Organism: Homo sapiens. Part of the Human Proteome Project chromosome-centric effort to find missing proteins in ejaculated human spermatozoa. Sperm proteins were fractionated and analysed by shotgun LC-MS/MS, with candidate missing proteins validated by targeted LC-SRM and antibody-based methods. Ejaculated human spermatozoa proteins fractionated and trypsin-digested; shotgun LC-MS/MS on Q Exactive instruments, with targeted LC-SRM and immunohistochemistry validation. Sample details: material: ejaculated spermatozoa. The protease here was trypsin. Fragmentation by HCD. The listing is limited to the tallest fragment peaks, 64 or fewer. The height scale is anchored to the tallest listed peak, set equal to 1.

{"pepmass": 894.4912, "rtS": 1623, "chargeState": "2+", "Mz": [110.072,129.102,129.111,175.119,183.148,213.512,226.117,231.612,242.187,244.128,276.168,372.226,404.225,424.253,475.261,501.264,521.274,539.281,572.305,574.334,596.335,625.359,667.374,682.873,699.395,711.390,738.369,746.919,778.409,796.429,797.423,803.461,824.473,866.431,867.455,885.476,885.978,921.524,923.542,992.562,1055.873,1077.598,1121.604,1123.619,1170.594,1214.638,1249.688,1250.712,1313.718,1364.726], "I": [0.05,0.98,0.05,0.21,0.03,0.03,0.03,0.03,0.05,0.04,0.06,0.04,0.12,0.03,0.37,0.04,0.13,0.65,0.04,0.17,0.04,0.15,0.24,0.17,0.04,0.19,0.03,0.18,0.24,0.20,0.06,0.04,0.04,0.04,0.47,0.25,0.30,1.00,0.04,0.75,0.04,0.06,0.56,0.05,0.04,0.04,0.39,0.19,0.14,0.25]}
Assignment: [Gln->pyro-Glu]-QAIKDKEAPLHVAQTR (prob. 0.99)
Bonds covered: 14 of 15
From protein: Tektin-4 (TEKT4, Q8WW24)
Location: 329-344
Protein's organism: Homo sapiens
Residues whose order the peaks leave open: Q1-A2
Matched peaks: y1 (175.119), y2 (276.168), y3 (404.225), y4 (475.261), y5 (574.334), y6 (711.390), y7 (824.473), y8 (921.524), y9 (992.562), y10 (1121.604), y11 (1249.688), y11++ (625.359), y12 (1364.726), y12++ (682.873), y13++ (746.919), y14++ (803.461), b4 (424.253), b5 (539.281), b6 (667.374), b7 (796.429), b8 (867.455), b10 (1077.598), b11 (1214.638), b12 (1313.718), b5-H2O (521.274), b7-H2O (778.409), precursor-H2O++ (885.476), precursor-NH3++ (885.978), IK internal (242.187), KD internal (244.128), KDK internal (372.226), KDKE internal (501.264), imm. H (110.072)